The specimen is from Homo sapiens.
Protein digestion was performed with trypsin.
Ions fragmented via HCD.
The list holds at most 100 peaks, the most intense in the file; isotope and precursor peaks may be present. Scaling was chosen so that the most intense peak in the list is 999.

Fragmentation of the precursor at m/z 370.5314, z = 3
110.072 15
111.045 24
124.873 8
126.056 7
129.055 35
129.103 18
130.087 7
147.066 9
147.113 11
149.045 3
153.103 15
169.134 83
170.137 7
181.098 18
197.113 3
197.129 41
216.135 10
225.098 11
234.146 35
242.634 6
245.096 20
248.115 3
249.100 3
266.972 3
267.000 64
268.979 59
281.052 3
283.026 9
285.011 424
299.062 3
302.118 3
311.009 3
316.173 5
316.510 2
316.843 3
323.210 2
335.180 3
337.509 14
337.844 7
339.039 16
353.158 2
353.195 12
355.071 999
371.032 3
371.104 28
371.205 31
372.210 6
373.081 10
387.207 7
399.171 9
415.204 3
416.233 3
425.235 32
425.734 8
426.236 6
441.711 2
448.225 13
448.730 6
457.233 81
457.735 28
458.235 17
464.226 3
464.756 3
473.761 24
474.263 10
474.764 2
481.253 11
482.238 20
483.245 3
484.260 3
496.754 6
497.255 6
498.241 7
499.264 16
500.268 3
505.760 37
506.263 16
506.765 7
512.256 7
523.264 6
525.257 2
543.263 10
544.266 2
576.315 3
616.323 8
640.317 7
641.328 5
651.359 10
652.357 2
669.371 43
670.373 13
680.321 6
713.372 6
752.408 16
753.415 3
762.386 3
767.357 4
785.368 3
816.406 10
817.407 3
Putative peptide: VPPM[Oxidation]GIQHSK (confidence 99%)
Modifications: oxidation on M4
Chemical formula: C48H80N14O14S
Monoisotopic mass: 1108.5699 Da
Mass error: +2.2 ppm
Backbone bonds with an ion: 8 of 9
Protein's organism: Homo sapiens
Annotated peaks: {"110.072": "Imm-H", "129.103": "y(1)-H2O", "130.087": "y(1)-NH3", "147.113": "y(1)", "169.134": "a(2)", "170.137": "a(2) M+1", "197.129": "b(2)", "216.135": "y(2)-H2O", "234.146": "y(2)", "337.509": "y(9)+++", "337.844": "y(9)+++ M+1", "353.195": "y(3)-H2O", "425.235": "y(8)-CH4SO++", "425.734": "y(8)-CH4SO++ M+1", "426.236": "y(8)-CH4SO++ M+2", "448.225": "y(8)-H2O++", "448.730": "y(8)-H2O++ M+1", "457.233": "y(8)++", "457.735": "y(8)++ M+1", "458.235": "y(8)++ M+2", "473.761": "y(9)-CH4SO++", "474.263": "y(9)-CH4SO++ M+1", "474.764": "y(9)-CH4SO++ M+2", "481.253": "y(4)-H2O", "482.238": "b(9)++", "496.754": "y(9)-H2O++", "497.255": "y(9)-H2O++ M+1", "498.241": "b(5)", "499.264": "y(4)", "500.268": "y(4) M+1", "505.760": "y(9)++", "506.263": "y(9)++ M+1", "506.765": "y(9)++ M+2", "651.359": "y(6)-H2O", "652.357": "y(6)-H2O M+1", "669.371": "y(6)", "670.373": "y(6) M+1", "752.408": "y(7)-CH4SO", "753.415": "y(7)-CH4SO M+1", "816.406": "y(7)", "817.407": "y(7) M+1"}